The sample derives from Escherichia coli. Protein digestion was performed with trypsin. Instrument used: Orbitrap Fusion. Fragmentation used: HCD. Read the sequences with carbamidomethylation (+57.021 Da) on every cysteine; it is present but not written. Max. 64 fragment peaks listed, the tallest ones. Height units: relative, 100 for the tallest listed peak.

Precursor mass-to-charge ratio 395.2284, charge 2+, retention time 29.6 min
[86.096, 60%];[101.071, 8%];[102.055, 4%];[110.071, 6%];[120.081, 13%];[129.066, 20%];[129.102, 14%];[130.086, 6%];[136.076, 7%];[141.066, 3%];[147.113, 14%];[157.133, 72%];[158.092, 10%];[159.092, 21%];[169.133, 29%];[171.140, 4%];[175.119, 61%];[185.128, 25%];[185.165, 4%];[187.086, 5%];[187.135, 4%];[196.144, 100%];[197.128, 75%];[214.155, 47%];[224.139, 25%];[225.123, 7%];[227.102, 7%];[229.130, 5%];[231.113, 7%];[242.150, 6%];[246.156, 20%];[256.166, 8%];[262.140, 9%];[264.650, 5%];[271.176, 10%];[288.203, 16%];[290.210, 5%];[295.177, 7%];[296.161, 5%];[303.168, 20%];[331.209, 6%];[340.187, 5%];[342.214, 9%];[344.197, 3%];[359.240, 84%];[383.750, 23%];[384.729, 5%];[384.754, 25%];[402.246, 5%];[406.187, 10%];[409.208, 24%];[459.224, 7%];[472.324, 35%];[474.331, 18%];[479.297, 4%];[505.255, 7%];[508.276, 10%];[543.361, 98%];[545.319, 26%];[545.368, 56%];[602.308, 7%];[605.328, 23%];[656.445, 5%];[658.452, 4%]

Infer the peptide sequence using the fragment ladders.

The neutral mass of the precursor (m/z 395.2284, 2+) is 788.442 Da.

y ladder from the C-terminus, baseline water + proton = 19.018:
y1 147.113: +128.095 = K
y2 262.140: +115.027 = D
y3 409.208: +147.068 = F
y4 508.276: +99.068 = V
y5 605.328: +97.052 = P
The whole peptide (MH+) lies 184.12 above the last y ion, matching a gap that fits A + L/I (order open)

Result: (184.12 Da)PVFDK, incomplete where a mass is shown.

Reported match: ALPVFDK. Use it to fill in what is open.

184.12 Da is AL, whose residues add up to 184.121.
Whole peptide: calculated 788.443 Da, measured 788.442.

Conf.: confident, 99%
Fragment assignments:
mz,ion
147.11,y1
262.14,y2
409.21,y3
508.28,y4
605.33,y5
303.17,y5^2
185.13,b2
129.10,y1-H2O
130.09,y1-NH3
157.13,a2
344.20,PVF internal
459.22,PVFD internal
86.10,imm L/I
120.08,imm F